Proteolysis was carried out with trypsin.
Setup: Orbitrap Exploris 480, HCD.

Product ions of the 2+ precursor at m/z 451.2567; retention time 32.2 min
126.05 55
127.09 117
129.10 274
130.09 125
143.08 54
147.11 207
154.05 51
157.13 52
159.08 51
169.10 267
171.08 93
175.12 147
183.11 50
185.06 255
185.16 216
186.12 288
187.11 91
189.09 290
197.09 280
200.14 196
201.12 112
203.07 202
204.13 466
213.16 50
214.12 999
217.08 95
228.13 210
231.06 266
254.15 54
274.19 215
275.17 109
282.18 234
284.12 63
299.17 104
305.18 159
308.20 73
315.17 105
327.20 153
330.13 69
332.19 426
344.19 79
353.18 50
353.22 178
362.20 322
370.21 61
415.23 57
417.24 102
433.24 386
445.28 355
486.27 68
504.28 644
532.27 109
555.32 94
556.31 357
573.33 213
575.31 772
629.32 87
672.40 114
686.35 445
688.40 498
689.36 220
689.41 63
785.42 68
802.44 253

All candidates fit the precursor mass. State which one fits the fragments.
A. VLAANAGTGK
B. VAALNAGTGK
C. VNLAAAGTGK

C, peptide VNLAAAGTGK. Looking at matched b and y ions, we get 8 for A, 6 for B and 11 for C.

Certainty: 99%
Assignments:
214.12  b2
575.31  y7
504.28  y6
688.40  y8
204.13  y2
433.24  y5
362.20  y4
186.12  a2
197.09  b2-NH3
129.10  y1-H2O
802.44  y9
228.13  int. NL
147.11  y1
200.14  int. NL-CO
305.18  y3
327.20  b3
130.09  y1-NH3
299.17  int. NLA
187.11  y2-NH3
344.19  y4-H2O
486.27  y6-H2O
785.42  y9-NH3
370.21  int. NLAA
415.23  y5-H2O
143.08  int. AA
159.08  int. GT